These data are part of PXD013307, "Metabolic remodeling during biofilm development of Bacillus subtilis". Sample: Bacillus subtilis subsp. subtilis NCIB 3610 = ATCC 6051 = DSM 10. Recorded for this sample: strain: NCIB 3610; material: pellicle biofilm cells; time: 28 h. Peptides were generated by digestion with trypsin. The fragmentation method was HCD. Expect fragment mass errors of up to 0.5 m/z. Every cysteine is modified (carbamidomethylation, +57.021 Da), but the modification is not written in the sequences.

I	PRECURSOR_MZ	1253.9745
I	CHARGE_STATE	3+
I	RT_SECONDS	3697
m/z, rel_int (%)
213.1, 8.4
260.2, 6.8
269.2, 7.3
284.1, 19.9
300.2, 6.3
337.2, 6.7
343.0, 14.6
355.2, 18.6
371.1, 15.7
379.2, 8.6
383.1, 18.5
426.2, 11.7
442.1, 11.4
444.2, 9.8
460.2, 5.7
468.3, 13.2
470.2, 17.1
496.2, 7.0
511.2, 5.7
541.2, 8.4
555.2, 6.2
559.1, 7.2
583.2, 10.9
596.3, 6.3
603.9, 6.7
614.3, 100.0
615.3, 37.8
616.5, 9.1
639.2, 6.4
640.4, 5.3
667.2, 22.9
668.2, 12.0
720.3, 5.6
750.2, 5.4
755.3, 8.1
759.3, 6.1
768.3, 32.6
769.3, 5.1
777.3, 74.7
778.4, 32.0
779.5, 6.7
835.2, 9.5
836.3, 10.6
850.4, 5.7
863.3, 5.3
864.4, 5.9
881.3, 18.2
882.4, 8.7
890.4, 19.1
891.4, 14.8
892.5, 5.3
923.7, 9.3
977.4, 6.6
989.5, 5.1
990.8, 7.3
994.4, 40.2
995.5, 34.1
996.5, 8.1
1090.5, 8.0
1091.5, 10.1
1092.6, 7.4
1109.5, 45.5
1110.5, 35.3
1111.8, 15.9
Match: HMQNGVTLIDPMNTYISPDAVIGSDTVIYPGTVIK
Posterior probability: 90%
PTMs: none
Chemical formula: C167H267N41O53S2
Monoisotopic mass: 3758.8899 Da
Precursor error: +3.1 ppm
Share of listed intensity explained: 56%
Bond coverage: 13 of 34
Protein's organism: Bacillus subtilis
Neutral mass: 3758.902 Da
Order not shown by the fragments: H1-M2, Q3-N4, G5-V6, P11-D25, I28-Y29, P30-G31, T32-V33, I34-K35
Fragment assignments: 260.2 y2 +IK, 460.2 y4 +TV, 614.3 y6 +PG, 890.4 y8 +IY, 989.5 y9 +V, 1090.5 y10 +T, 269.2 b2 +HM, 511.2 b4 +QN, 667.2 b6 +GV, 768.3 b7 +T, 881.3 b8 +L, 994.4 b9 +I, 1109.5 b10 +D, 555.2 b10++, 442.1 y4-H2O, 596.3 y6-H2O, 759.3 y7-H2O, 750.2 b7-H2O, 863.3 b8-H2O, 977.4 b9-NH3, 639.2 a6, 777.3 y7 or b14++, 615.3 y6 isotope, 668.2 b6 isotope, 769.3 b7 isotope, 882.4 b8 isotope, 1110.5 b10 isotope